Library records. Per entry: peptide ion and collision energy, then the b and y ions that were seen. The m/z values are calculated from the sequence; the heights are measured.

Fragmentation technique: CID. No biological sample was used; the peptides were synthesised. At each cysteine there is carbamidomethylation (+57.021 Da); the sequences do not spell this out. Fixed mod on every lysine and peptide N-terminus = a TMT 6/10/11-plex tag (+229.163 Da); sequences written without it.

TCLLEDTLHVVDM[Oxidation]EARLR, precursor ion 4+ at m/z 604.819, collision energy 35
{621.325, 100} = y10^2,{696.019, 76} = y17^3,{850.425, 76} = y14^2,{813.424, 64} = b12^2,{396.213, 60} = y6^2,{491.249, 60} = b2,
{552.795, 60} = y9^2,{785.904, 60} = y13^2,{414.552, 56} = y10^3,{485.929, 44} = y12^3,{524.272, 40} = y13^3,{656.842, 40} = b9^2,
{717.417, 36} = b4,{503.261, 32} = y8^2,{677.867, 32} = y11^2,{706.376, 28} = b10^2,{728.390, 28} = y12^2,{258.174, 24} = y4^2,
{961.486, 24} = b6,{748.052, 20} = b17^3,{846.459, 20} = b5,{567.286, 16} = y14^3,{906.967, 16} = y15^2,{515.341, 12} = y4,
{951.463, 12} = b14^2,{1062.534, 12} = b7,{1175.618, 12} = b8,{452.247, 8} = y11^3,{710.357, 8} = b16^3,{755.910, 8} = b11^2,
{791.419, 8} = y6,{288.203, 4} = y2,{331.218, 4} = b1,{453.727, 4} = y7^2,{644.384, 4} = y5,{1043.525, 4} = y17^2

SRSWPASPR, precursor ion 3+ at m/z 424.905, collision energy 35
{527.294, 100} = y5,{501.272, 63} = b7^2,{237.155, 36} = b2^2,{359.204, 36} = y3,{264.150, 34} = y5^2,{560.335, 30} = b3,
{280.671, 27} = b3^2,{457.756, 25} = b6^2,{549.798, 19} = b8^2,{373.711, 18} = b4^2,{430.241, 18} = y4,{713.373, 13} = y6,
{175.119, 11} = y1,{272.172, 10} = y2,{800.405, 6} = y7,{317.202, 5} = b1,{478.757, 5} = y8^2,{400.706, 3} = y7^2,
{357.190, 2} = y6^2,{473.303, 2} = b2,{746.415, 2} = b4

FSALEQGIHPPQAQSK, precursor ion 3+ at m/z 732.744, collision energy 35
{492.787, 100} = y7^2,{984.568, 68} = y7,{1075.599, 44} = b8,{606.832, 40} = b9^2,{1212.657, 36} = b9,{887.515, 24} = y6,
{376.276, 20} = y1,{662.403, 20} = y4,{962.514, 20} = b7,{444.261, 16} = y6^2,{777.434, 16} = b5,{463.308, 12} = y2,
{561.317, 12} = y8^2,{591.366, 12} = y3,{377.239, 8} = b1,{617.859, 8} = y9^2,{646.370, 8} = y10^2,{648.392, 8} = b4,
{655.359, 8} = b10^2,{790.462, 8} = y5,{803.433, 8} = b13^2,{867.462, 8} = b14^2,{905.493, 8} = b6,{910.497, 8} = y15^2,
{910.978, 8} = b15^2,{464.271, 4} = b2,{535.308, 4} = b3,{1121.626, 4} = y8,{1309.710, 4} = b10

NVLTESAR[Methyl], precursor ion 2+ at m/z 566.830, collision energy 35
{786.456, 100} = b5,{347.204, 87} = y3,{690.378, 81} = y6,{344.213, 63} = b1,{443.282, 63} = b2,{556.366, 55} = b3,
{789.446, 52} = y7,{944.525, 50} = b7,{873.488, 46} = b6,{657.413, 37} = b4,{189.135, 35} = y1,{577.294, 27} = y5,
{345.693, 13} = y6^2,{476.246, 11} = y4,{260.172, 4} = y2

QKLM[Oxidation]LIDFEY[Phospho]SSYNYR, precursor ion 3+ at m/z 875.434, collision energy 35
{658.904, 100} = b7^2,{1308.493, 75} = y9,{601.391, 49} = b6^2,{796.960, 40} = b9^2,{1423.520, 35} = y10,{488.307, 28} = b4^2,
{1032.382, 28} = y7,{789.353, 24} = y6,{414.789, 22} = b3^2,{732.438, 21} = b8^2,{1144.060, 21} = b14^2,{825.348, 20} = y12^2,
{544.849, 19} = b5^2,{358.229, 16} = b1,{1225.591, 16} = b15^2,{1201.774, 15} = b6,{702.321, 12} = y5,{828.571, 11} = b3,
{918.475, 11} = b10^2,{1161.425, 11} = y8,{615.289, 10} = y4,{452.225, 9} = y3,{1536.604, 9} = y11,{961.991, 8} = b11^2,
{1134.036, 8} = y15^2,{1592.912, 8} = b9,{955.408, 7} = y14^2,{654.750, 6} = y9^2,{715.487, 6} = b2,{1005.507, 5} = b12^2,
{338.182, 4} = y2,{768.806, 4} = y11^2,{1649.688, 4} = y12,{712.264, 3} = y10^2,{1087.038, 3} = b13^2,{1088.690, 3} = b5,
{1316.801, 3} = b7,{581.216, 2} = y8^2,{975.606, 2} = b4

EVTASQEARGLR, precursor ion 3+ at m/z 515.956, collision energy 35
{286.685, 100} = y5^2,{686.375, 88} = b11^2,{501.326, 63} = y4,{630.366, 58} = b4,{594.328, 38} = y11^2,{345.224, 28} = y3,
{494.270, 27} = y9^2,{559.329, 27} = b3,{974.499, 25} = b7,{629.833, 23} = b10^2,{359.213, 22} = b1,{458.281, 22} = b2,
{601.322, 20} = b9^2,{544.794, 18} = y10^2,{175.119, 15} = y1,{717.398, 12} = b5,{572.363, 9} = y5,{288.203, 7} = y2,
{845.457, 6} = b6,{415.236, 4} = y7^2,{701.405, 4} = y6,{173.116, 2} = y3^2,{251.166, 2} = y4^2,{351.206, 2} = y6^2,
{829.464, 1} = y7,{1045.536, 1} = b8

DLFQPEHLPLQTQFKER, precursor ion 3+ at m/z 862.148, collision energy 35
{1375.790, 100} = y9,{548.785, 86} = b7^2,{830.461, 83} = b5,{733.408, 73} = b4,{926.518, 59} = y13^2,{605.350, 50} = b3,
{1205.662, 48} = b16^2,{959.504, 45} = b6,{688.398, 42} = y9^2,{744.940, 36} = y10^2,{813.470, 33} = y11^2,{1120.623, 30} = y16^2,
{808.488, 23} = y4,{1209.646, 20} = b8,{1096.562, 18} = b7,{345.197, 17} = b1,{1064.081, 17} = y15^2,{1037.594, 15} = y6,
{1165.653, 15} = y7,{990.547, 14} = y14^2,{458.281, 12} = b2,{639.872, 12} = y8^2,{824.948, 11} = b12^2,{519.301, 8} = y6^2,
{774.425, 8} = b11^2,{710.395, 6} = b10^2,{962.512, 6} = b14^2,{1141.141, 6} = b15^2,{583.330, 5} = y7^2,{661.419, 5} = y3,
{936.546, 5} = y5,{1488.874, 5} = y10,{331.213, 3} = y3^2,{877.991, 3} = y12^2,{653.853, 2} = b9^2,{1419.783, 2} = b10,
{1776.948, 2} = b13,{1852.028, 2} = y13

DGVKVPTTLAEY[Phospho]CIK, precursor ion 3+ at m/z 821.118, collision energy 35
{685.426, 100} = b9^2,{376.276, 91} = y1,{720.945, 89} = b10^2,{785.466, 82} = b11^2,{1092.500, 74} = y6,{628.884, 71} = b8^2,
{479.310, 62} = b5^2,{1059.078, 51} = y14^2,{802.404, 40} = y11^2,{957.613, 40} = b5,{429.776, 38} = b4^2,{892.420, 37} = y4,
{489.360, 31} = y2,{345.197, 29} = b1,{649.390, 29} = y3,{752.870, 29} = y10^2,{578.361, 26} = b7^2,{704.343, 26} = y9^2,
{1504.732, 22} = y10,{986.996, 21} = b13^2,{1021.463, 21} = y5,{981.033, 19} = y12^2,{1043.538, 19} = b14^2,{603.296, 17} = y7^2,
{1205.584, 16} = y7,{858.545, 15} = b4,{501.287, 14} = b3,{906.981, 13} = b12^2,{546.754, 11} = y6^2,{527.837, 10} = b6^2,
{446.714, 9} = y4^2,{653.819, 9} = y8^2,{1306.632, 9} = y8,{1054.666, 6} = b6,{1369.846, 6} = b9,{402.219, 5} = b2,
{1030.567, 5} = y13^2,{1440.883, 5} = b10,{1155.714, 4} = b7,{1256.761, 4} = b8,{1407.679, 4} = y9,{1603.800, 2} = y11

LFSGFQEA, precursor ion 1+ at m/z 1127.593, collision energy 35
{1038.546, 100} = b7,{909.503, 60} = b6,{781.445, 45} = b5,{634.376, 21} = b4,{490.323, 18} = b2,{577.355, 15} = b3,
{343.254, 7} = b1,{785.346, 5} = y7

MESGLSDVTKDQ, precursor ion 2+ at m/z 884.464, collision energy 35
{811.429, 100} = b11^2,{949.450, 29} = b7,{819.477, 24} = y5,{753.916, 10} = b10^2,{1278.674, 10} = y10,{490.253, 9} = b2,
{1021.536, 9} = y7,{720.409, 7} = y4,{747.391, 7} = b5,{1191.642, 6} = y9,{1048.518, 5} = b8,{1407.716, 5} = y11,
{361.211, 4} = b1,{577.285, 4} = b3,{634.307, 4} = b4,{834.423, 4} = b6,{934.504, 4} = y6,{619.361, 3} = y3,
{1149.566, 3} = b9,{1134.620, 2} = y8

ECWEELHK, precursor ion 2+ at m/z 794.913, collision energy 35
{376.276, 100} = y1,{963.408, 77} = b5,{1076.492, 60} = b6,{1213.551, 57} = b7,{513.335, 48} = y2,{626.419, 47} = y3,
{755.461, 44} = y4,{834.365, 33} = b4,{1230.614, 31} = y7,{1070.583, 24} = y6,{884.504, 21} = y5,{705.323, 20} = b3,
{359.213, 18} = b1,{519.243, 12} = b2,{607.279, 9} = b7^2,{535.795, 4} = y6^2,{615.811, 2} = y7^2